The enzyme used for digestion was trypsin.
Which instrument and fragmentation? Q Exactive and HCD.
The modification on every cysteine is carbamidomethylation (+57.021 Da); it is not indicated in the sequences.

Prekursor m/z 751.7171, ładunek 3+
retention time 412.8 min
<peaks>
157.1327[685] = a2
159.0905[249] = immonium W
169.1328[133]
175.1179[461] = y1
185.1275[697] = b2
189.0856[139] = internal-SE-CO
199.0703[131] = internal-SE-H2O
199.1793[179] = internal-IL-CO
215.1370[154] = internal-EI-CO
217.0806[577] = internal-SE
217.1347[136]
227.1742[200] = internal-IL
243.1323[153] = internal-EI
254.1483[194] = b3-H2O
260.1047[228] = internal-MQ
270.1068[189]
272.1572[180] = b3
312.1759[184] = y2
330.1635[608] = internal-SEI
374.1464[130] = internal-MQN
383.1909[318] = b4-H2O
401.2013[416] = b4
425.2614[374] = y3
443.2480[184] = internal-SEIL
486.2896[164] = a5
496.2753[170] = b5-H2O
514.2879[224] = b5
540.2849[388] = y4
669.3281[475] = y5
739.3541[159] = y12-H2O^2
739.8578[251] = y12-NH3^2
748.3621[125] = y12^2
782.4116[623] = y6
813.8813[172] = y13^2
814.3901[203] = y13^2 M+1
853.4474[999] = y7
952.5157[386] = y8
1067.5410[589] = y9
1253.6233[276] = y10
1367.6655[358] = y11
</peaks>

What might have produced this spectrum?
LASEILMQNWDVALEDLHR, probability 0.99

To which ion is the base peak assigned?
m/z 853.4474 = y7; the last 7 residues (ALEDLHR), charge 1+.

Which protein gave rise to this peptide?
Eukaryotic translation initiation factor 3 subunit E (TRIADDRAFT_50473, B3S263, Trichoplax adhaerens), residues 176 to 194.

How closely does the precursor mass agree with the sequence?
The error is +1.6 ppm relative to the theoretical m/z of 751.7159.